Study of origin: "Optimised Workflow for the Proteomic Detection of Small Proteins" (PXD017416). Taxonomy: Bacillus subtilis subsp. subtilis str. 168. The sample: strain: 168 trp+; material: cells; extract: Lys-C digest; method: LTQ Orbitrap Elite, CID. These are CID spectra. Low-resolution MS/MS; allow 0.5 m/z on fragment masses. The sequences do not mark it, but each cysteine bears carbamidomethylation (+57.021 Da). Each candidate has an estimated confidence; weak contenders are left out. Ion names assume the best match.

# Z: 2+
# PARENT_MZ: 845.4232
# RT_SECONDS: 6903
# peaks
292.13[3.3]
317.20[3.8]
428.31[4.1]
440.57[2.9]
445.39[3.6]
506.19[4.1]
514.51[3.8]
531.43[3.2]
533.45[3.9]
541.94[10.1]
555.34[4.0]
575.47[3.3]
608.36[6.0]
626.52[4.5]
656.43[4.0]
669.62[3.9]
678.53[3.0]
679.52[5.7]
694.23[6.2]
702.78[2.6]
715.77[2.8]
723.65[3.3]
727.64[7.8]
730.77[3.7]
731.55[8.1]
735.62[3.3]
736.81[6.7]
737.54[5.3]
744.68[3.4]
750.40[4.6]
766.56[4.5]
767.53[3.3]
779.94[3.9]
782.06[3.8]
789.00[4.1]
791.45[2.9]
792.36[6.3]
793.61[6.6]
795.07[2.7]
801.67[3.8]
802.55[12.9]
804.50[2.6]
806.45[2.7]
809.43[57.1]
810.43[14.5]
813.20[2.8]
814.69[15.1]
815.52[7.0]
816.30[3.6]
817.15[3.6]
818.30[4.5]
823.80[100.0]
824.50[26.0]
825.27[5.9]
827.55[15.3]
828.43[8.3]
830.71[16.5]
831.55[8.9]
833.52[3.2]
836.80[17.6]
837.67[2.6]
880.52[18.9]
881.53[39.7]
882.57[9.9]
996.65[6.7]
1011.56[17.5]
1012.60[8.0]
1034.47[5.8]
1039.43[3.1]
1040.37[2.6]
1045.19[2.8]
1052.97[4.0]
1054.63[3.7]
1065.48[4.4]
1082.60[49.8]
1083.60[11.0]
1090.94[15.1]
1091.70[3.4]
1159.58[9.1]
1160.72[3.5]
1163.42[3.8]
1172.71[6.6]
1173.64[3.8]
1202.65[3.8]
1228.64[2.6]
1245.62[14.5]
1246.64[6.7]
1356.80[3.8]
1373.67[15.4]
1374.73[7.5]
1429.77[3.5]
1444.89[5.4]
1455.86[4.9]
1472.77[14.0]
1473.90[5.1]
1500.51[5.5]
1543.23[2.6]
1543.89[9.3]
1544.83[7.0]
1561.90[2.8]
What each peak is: y3 317.20 | y4 445.39 | y5 608.36 | y6 679.52 | y8 881.53 | y10 1159.58 | b4 531.43 | b6 809.43 | b7 880.52 | b8 1011.56 | b9 1082.60 | b9 2+ 541.94 | b10 1245.62 | b11 1373.67 | b12 1472.77 | b13 1543.89 | y4-NH3 428.31 | b6-H2O 791.45 | b6-NH3 792.36 | b9-NH3 1065.48 | b10-NH3 1228.64 | a9 1054.63 | prec-H2O 2+ 836.80 | y8 13C 882.57 | b8 13C 1012.60 | b9 13C 1083.60 | y10 13C 1160.72 | b10 13C 1246.64 | b11 13C 1374.73 | b12 13C 1473.90 | b13 13C 1544.83
Proposed sequence: [Carbamyl]-ARFIYDAMAYQVAK, 70%; or other, 30%
Neutral mass: 1688.832 Da